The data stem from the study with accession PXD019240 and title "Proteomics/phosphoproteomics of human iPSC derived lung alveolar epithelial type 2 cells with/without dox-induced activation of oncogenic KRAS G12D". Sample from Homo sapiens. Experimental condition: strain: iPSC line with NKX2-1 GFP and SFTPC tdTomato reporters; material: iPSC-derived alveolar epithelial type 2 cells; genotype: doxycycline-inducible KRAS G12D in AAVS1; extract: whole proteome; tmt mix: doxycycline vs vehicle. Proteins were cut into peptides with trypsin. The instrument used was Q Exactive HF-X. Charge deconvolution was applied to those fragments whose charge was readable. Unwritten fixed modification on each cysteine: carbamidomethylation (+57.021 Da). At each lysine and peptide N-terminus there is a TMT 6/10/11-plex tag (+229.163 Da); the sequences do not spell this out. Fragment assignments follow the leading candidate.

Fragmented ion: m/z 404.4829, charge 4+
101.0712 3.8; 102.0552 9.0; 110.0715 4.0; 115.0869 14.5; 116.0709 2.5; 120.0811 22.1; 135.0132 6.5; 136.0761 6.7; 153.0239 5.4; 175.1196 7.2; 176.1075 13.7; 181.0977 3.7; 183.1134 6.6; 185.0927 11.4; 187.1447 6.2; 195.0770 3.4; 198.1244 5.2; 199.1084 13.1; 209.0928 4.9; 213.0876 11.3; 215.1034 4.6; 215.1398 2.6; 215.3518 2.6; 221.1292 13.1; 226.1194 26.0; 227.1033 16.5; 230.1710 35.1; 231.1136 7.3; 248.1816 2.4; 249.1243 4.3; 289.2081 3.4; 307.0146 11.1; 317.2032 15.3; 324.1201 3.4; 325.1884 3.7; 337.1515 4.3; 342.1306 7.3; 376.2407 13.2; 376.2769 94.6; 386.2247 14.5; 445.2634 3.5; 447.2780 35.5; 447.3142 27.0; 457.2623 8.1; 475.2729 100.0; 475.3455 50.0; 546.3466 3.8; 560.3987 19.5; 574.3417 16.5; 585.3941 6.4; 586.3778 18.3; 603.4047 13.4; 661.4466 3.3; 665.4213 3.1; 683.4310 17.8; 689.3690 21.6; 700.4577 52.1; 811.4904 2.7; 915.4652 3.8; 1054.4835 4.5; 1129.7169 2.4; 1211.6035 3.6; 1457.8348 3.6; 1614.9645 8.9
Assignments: 376.28 y1 | 475.35 y2 | 603.40 y3 | 700.46 y4 | 317.20 b1 | 475.27 b3 | 574.34 b4 | 689.37 b5 | 915.47 b7 | 585.39 y3-18 | 586.38 y3-17 | 683.43 y4-17 | 811.49 y5-18 | 386.22 b2-18 | 457.26 b3-18 | 289.21 a1 | 376.24 a2 | 447.28 a3 | 546.35 a4 | 185.09 int. DP-28 | 198.12 int. PQ-28 | 199.11 int. PE-28 | 209.09 int. PE-18 | 213.09 int. DP | 215.10 int. VD | 226.12 int. PQ | 227.10 int. PE | 324.12 int. DPE-18 | 325.19 int. PQV | 342.13 int. DPE | 101.07 Q immonium | 102.06 E immonium | 230.17 cleaved tag
Peptide call: SSAVDPEPQVK - confident
Elemental formula: C65[13C]8H121N15[15N]2O23
Error: -0.3 ppm
Matched intensity: 74%
Backbone bonds with an ion: 8 of 10